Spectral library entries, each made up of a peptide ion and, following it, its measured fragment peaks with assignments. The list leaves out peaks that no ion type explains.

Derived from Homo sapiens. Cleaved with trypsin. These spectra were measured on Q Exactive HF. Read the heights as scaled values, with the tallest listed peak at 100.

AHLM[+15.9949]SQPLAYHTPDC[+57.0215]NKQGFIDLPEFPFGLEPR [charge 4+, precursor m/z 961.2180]
- 110.072 | 30 = immonium H;
- 120.081 | 15 = immonium F;
- 136.076 | 6 = immonium Y;
- 181.108 | 14 = a2;
- 199.106 | 6 = internal-TP;
- 209.103 | 81 = b2;
- 227.103 | 21 = internal-PE;
- 261.126 | 4 = internal-LM[+15.9949];
- 272.172 | 33 = y2;
- 322.188 | 34 = b3;
- 374.172 | 7 = internal-PEF;
- 408.226 | 7 = y7^2;
- 481.760 | 6 = y8^2;
- 571.316 | 7 = y5;
- 594.807 | 15 = y10^2;
- 666.305 | 6 = b6-H2O;
- 683.832 | 7 = b12^2;
- 684.318 | 29 = b6;
- 718.380 | 6 = y6;
- 815.435 | 54 = y7;
- 965.472 | 6 = b9;
- 1045.963 | 4 = b18-H2O^2;
- 1091.533 | 13 = y9;
- 1128.551 | 6 = b10;
- 1188.605 | 100 = y10;
- 1271.066 | 5 = b22^2;
- 1301.673 | 17 = y11;
- 1416.702 | 15 = y12;
- 1529.784 | 7 = y13
Est. probability: 0.99

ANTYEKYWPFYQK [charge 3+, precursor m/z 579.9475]
- 120.081 | 22 = immonium F;
- 129.102 | 100 = y1-H2O;
- 130.087 | 12 = y1-NH3;
- 136.076 | 88 = immonium Y;
- 147.113 | 13 = y1;
- 159.091 | 100 = immonium W;
- 169.061 | 20 = b2-NH3;
- 186.087 | 13 = b2;
- 217.134 | 16 = internal-PF-CO;
- 237.122 | 10 = internal-TY-CO;
- 245.127 | 33 = internal-PF;
- 258.144 | 33 = y2-NH3;
- 265.119 | 13 = internal-TY;
- 292.129 | 12 = internal-YQ;
- 341.681 | 16 = y5^2;
- 408.193 | 11 = internal-PFY;
- 438.234 | 41 = y3;
- 536.250 | 11 = internal-PFYQ;
- 585.304 | 14 = y4;
- 682.353 | 87 = y5
Est. probability: 0.99

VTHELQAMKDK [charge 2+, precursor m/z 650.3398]
- 110.072 | 73 = immonium H;
- 129.102 | 80 = y1-H2O;
- 130.086 | 9 = y1-NH3;
- 147.113 | 32 = y1;
- 173.128 | 7 = a2;
- 201.124 | 11 = b2;
- 239.114 | 35 = internal-TH;
- 244.129 | 8 = y2-H2O;
- 249.099 | 13 = internal-HE-H2O;
- 262.139 | 44 = y2;
- 267.109 | 31 = internal-HE;
- 320.170 | 10 = b3-H2O;
- 338.181 | 30 = b3;
- 362.183 | 8 = internal-HEL-H2O;
- 368.158 | 12 = internal-THE;
- 380.195 | 8 = internal-HEL;
- 390.235 | 12 = y3;
- 467.222 | 29 = b4;
- 521.279 | 12 = y4;
- 550.283 | 100 = y9^2;
- 580.308 | 10 = b5;
- 592.311 | 29 = y5;
- 600.803 | 42 = y10^2;
- 641.324 | 7 = prec-H2O^2;
- 703.352 | 11 = y6-NH3;
- 720.374 | 12 = y6;
- 779.400 | 12 = b7;
- 833.454 | 52 = y7;
- 962.507 | 45 = y8;
- 1099.545 | 11 = y9
Est. probability: 0.99

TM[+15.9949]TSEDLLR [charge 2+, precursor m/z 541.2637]
- 175.120 | 43 = y1;
- 185.092 | 9 = b2-CH4SO;
- 249.090 | 31 = b2;
- 401.286 | 29 = y3;
- 516.314 | 19 = y4;
- 645.346 | 7 = y5;
- 732.385 | 34 = y6;
- 815.426 | 8 = y7-H2O;
- 833.435 | 100 = y7
Est. probability: 0.99

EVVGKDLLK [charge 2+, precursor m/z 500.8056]
- 129.102 | 44 = y1-H2O;
- 130.086 | 32 = y1-NH3;
- 147.113 | 41 = y1;
- 186.123 | 14 = internal-GK;
- 201.123 | 100 = a2;
- 211.108 | 11 = b2-H2O;
- 229.118 | 40 = b2;
- 256.164 | 5 = internal-VVG;
- 260.196 | 5 = y2;
- 301.148 | 7 = internal-GKD;
- 342.202 | 5 = internal-DLL;
- 373.280 | 11 = y3;
- 386.748 | 15 = y7^2;
- 488.306 | 11 = y4;
- 491.800 | 13 = prec-H2O^2;
- 513.302 | 18 = b5;
- 610.316 | 9 = b6-H2O;
- 616.400 | 5 = y5;
- 673.423 | 57 = y6;
- 723.401 | 9 = b7-H2O;
- 772.491 | 46 = y7
Est. probability: 0.99